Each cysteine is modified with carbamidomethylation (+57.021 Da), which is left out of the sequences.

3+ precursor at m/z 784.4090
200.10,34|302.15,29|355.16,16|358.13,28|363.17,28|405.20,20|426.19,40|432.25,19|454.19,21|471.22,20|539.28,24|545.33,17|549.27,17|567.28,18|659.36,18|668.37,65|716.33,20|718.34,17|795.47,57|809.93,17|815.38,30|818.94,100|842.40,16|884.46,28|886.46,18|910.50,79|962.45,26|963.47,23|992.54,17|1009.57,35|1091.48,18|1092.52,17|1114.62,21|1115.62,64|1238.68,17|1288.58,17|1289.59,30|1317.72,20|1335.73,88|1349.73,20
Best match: AGNDLLMPGFPTQVN[Deamidated]HIIEGVK
Confidence: secure
Modifications: deamidation on N15
Formula: C105H167N27O32S
Monoisotopic mass: 2350.1991 Da
Precursor mass error: +2.6 ppm
Explained intensity: 57%
Protein match: Exo-1,4-beta glucosidase (PBR_0352, D8DY03)
Taxon: Segatella baroniae
Matched peaks:
- int(PGF), 302.15
- b4, 358.13
- y4, 432.25
- b5-NH3, 454.19
- b5, 471.22
- y5, 545.33
- b6-NH3, 567.28
- y12-H2O++, 659.36
- y12++, 668.37
- y7, 795.47
- y15-H2O++, 809.93
- y15++, 818.94
- y16++, 884.46
- y8, 910.50
- y9-NH3, 992.54
- y9, 1009.57
- y11, 1238.68
- y12-H2O, 1317.72
- y12, 1335.73

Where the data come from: Sample species: Segatella baroniae B14. Sample conditions: strain: B14; material: cells; medium: M2-B. Digest: trypsin. Acquisition: HCD on Q Exactive HF.